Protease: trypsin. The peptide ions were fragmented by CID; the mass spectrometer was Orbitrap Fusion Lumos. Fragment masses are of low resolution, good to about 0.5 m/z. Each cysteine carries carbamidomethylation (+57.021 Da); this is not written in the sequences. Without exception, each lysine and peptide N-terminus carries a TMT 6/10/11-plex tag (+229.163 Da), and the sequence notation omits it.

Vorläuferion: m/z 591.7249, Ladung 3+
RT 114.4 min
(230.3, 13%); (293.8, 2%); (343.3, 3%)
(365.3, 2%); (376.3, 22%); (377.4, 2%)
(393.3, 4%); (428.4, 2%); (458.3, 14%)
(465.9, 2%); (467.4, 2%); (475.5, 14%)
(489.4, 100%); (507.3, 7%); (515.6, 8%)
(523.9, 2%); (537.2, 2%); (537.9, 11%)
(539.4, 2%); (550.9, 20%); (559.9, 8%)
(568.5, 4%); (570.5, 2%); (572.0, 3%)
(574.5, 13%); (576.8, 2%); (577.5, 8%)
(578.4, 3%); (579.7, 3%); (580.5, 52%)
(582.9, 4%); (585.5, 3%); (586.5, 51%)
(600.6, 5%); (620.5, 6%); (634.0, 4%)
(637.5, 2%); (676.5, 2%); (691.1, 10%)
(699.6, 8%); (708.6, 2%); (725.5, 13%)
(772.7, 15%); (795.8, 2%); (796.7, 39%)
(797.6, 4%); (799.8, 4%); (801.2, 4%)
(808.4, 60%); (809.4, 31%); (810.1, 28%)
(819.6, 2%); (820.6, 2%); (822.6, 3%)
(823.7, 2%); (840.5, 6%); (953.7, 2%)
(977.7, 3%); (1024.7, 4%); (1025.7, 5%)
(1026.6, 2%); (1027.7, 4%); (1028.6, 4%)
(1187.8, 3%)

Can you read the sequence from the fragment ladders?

The precursor sits at m/z 591.7249 with charge 3+, so the neutral mass is 1772.153 Da.

Series: y; read from: C-terminus; start: water plus a proton (19.018):
y1 376.3: +357.3 = K(+229.16)
y2 489.4: +113.1 = L/I
y3 586.5: +97.1 = P
y4 699.6: +113.1 = L/I
y5 796.7: +97.1 = P
Delta (MH+ - last y): 976.5 = a gap that this step does not resolve

b series, reading in from the N-terminus, initial value a proton (1.007):
b1 393.3: +392.3 = Y with the terminal +229.16
b2 507.3: +114.0 = N
b3 620.5: +113.2 = L/I
b4 977.7: +357.2 = K(+229.16)
b6 1187.8: +210.1 = possibly L/I + P
From the last b ion to the whole peptide (MH+, less water): 567.3 = a gap that this step does not resolve

Matched to YNLKPIPLK, 1772.153 Da calc. Telling L from I takes more than these masses.

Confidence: confident
Annotation:
ion	m/z
y1	376.3
y1+i	377.4
b1	393.3
y2	489.4
b2	507.3
b5^2	537.9
y6^2	577.5
y3	586.5
b3	620.5
y4	699.6
y5	796.7
y5+i	797.6
b4	977.7
b6	1187.8